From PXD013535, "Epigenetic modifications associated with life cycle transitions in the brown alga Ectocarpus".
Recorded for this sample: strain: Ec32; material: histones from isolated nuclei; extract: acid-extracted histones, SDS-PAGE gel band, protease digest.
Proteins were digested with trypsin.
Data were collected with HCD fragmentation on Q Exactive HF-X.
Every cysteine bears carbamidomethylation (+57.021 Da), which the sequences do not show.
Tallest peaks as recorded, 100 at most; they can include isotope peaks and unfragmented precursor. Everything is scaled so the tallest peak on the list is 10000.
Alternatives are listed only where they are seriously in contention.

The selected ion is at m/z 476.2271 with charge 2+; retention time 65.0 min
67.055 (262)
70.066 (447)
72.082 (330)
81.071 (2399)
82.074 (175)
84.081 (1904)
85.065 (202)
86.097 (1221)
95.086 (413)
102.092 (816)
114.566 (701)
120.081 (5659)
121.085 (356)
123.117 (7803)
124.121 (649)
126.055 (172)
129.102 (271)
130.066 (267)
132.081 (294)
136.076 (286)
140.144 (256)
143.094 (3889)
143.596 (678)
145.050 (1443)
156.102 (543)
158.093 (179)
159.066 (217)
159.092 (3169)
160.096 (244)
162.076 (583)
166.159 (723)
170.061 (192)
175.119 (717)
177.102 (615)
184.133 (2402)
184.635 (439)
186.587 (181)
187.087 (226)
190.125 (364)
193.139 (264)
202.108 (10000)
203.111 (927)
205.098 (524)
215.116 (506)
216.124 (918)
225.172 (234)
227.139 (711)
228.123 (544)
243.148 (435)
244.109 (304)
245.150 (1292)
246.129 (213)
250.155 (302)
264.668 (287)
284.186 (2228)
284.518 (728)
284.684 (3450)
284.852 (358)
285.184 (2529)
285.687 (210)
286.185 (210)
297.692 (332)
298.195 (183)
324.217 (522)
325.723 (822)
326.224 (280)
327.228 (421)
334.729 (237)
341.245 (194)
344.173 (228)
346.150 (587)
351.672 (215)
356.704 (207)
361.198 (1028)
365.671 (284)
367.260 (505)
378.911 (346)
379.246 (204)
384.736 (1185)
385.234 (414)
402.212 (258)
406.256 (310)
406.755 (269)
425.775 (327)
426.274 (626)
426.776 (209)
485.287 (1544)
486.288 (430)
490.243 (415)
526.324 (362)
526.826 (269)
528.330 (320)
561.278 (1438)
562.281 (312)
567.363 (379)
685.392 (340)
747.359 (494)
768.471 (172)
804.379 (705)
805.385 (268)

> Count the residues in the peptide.
It has 7 residues.

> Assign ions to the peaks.
| m/z | ion |
|---|---|
| 175.119 | y1 |
| 361.198 | y2 |
| 490.243 | y3 |
| 561.278 | y4 |
| 747.359 | y5 |
| 804.379 | y6 |
| 205.098 | b2 |
| 158.093 | y1-NH3 |
| 344.173 | y2-NH3 |
| 365.671 | y5-NH3^2 |
| 187.087 | b2-H2O |
| 177.102 | a2 |
| 120.081 | imm. F |
| 159.092 | imm. W |
| 121.085 | imm. F isotope |
| 160.096 | imm. W isotope |
| 562.281 | y4 isotope |
| 805.385 | y6 isotope |

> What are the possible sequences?
FGWAEWR (very strong)

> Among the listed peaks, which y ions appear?
y1, y2, y3, y4, y5 and y6.

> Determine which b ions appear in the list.
b2.